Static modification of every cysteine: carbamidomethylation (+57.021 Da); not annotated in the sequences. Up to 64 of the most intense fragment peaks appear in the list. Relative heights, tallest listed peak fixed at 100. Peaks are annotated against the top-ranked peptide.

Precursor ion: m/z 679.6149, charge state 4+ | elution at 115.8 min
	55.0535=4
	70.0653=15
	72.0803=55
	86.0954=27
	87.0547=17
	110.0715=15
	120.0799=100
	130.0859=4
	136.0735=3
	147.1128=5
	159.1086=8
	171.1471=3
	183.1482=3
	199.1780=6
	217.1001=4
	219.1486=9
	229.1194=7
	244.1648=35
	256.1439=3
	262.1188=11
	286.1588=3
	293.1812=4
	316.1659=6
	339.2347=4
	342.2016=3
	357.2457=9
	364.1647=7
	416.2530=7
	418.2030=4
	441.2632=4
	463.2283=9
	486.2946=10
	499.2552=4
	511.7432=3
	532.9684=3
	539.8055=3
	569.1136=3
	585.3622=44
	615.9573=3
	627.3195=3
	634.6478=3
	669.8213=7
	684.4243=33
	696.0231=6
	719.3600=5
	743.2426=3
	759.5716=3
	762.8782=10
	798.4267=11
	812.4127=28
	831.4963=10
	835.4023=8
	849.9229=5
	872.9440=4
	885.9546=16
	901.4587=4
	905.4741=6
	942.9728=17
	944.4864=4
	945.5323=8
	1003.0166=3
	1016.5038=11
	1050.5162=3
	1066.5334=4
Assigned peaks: 70.0653 [immonium P] | 72.0803 [immonium V] | 86.0954 [immonium L/I] | 87.0547 [immonium N] | 110.0715 [immonium H] | 120.0799 [immonium F] | 130.0859 [y1-17] | 147.1128 [y1] | 229.1194 [DI internal] | 244.1648 [y2] | 262.1188 [FN internal] | 293.1812 [y5^2] | 342.2016 [VEI internal] | 357.2457 [y3] | 416.2530 [y7^2] | 418.2030 [b7^2] | 463.2283 [HDIP internal] | 486.2946 [y4] | 585.3622 [y5] | 684.4243 [y6] | 762.8782 [b14^2] | 812.4127 [b15^2] | 831.4963 [y7] | 835.4023 [b7] | 885.9546 [b16^2] | 942.9728 [b17^2] | 945.5323 [y8] | 1016.5038 [b18^2]
Best match: VSPWHDIPLHLGDGVFNFVVEIPK (fairly high, 90%)
Formula: C130H191N31O33 | Backbone bonds with an ion: 11 of 23 | Observed mass: 2714.430 Da

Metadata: The material is from Morus alba. The sample: material: suspension culture cells; extract: total protein, phenol extraction, tryptic digest. Cleaved with trypsin. Instrument used: 6550 iFunnel Q-TOF LC/MS. Fragmentation used: CID.